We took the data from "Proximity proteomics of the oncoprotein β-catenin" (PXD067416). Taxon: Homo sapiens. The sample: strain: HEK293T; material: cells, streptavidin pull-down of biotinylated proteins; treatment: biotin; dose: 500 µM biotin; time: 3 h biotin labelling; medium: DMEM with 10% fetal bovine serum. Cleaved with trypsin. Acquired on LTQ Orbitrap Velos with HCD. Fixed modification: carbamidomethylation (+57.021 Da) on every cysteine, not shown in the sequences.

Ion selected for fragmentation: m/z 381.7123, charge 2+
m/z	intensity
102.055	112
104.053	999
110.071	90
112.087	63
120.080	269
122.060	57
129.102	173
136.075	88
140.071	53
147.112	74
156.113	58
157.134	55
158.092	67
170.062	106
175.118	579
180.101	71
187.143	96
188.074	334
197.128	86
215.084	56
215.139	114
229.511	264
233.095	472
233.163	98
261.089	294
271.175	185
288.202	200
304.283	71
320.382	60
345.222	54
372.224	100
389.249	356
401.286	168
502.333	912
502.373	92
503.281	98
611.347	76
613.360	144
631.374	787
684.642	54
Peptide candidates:
* MELGKGK, 0.95
Modified residues: none
Error: -0.7 ppm
Share of listed intensity explained: 55%
Backbone bonds with an ion: 4 of 6
From protein: WD repeat and coiled-coil-containing protein (WDCP, Q9H6R7)
Position in protein: 1-7
Species: Homo sapiens
Observed mass: 761.410 Da
Residues the ladder does not order: G4-G6
Annotated peaks:
102.055	112	E immonium
104.053	999	M immonium
110.071	90	unassigned
112.087	63	unassigned
120.080	269	unassigned
122.060	57	unassigned
129.102	173	y1-H2O
136.075	88	unassigned
140.071	53	unassigned
147.112	74	y1
156.113	58	unassigned
157.134	55	unassigned
158.092	67	unassigned
170.062	106	unassigned
175.118	579	unassigned
180.101	71	unassigned
187.143	96	unassigned
188.074	334	unassigned
197.128	86	unassigned
215.084	56	unassigned
215.139	114	unassigned
229.511	264	unassigned
233.095	472	a2
233.163	98	unassigned
261.089	294	b2
271.175	185	unassigned
288.202	200	unassigned
304.283	71	unassigned
320.382	60	unassigned
345.222	54	unassigned
372.224	100	y4-NH3
389.249	356	y4
401.286	168	unassigned
502.333	912	y5
502.373	92	unassigned
503.281	98	unassigned
611.347	76	unassigned
613.360	144	y6-H2O
631.374	787	y6
684.642	54	unassigned